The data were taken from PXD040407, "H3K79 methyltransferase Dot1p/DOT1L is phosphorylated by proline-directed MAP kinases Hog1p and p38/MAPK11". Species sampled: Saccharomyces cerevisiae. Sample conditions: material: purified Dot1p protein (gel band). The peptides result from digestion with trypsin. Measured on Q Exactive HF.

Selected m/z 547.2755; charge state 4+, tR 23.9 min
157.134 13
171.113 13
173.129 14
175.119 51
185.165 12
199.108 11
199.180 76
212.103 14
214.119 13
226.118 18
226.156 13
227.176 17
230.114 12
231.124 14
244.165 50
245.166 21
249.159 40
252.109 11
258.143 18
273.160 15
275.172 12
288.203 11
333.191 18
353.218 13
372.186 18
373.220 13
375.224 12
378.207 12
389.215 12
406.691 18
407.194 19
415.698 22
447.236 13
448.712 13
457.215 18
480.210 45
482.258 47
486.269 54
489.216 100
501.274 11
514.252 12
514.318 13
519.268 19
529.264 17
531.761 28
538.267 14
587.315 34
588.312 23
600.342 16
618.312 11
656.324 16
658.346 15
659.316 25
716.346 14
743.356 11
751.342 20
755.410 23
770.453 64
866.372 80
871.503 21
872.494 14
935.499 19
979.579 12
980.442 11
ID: RFSQHSSM[Oxidation]LINNPATPNQK, very high, 99%
Formula: C92H148N30O30S
Calculated mass: 2185.0698 Da
Bond coverage: 12 of 18
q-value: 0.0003
Protein's organism: Saccharomyces cerevisiae
Neutral mass: 2185.073 Da
Order not fixed by the main ion series: R1-Q4, L9-N11, Q18-K19
Identified fragments:
mz,ion
258.143,y2-NH3
275.172,y2
372.186,b6++
378.207,y7++
389.215,y3
406.691,b7-H2O++
407.194,b7-H2O++ 13C
415.698,b7++
480.210,b8-H2O++
486.269,y4
489.216,b8++
519.268,b4
587.315,y5
656.324,b5
658.346,y6
659.316,b11++
716.346,b12++
743.356,b6
755.410,y7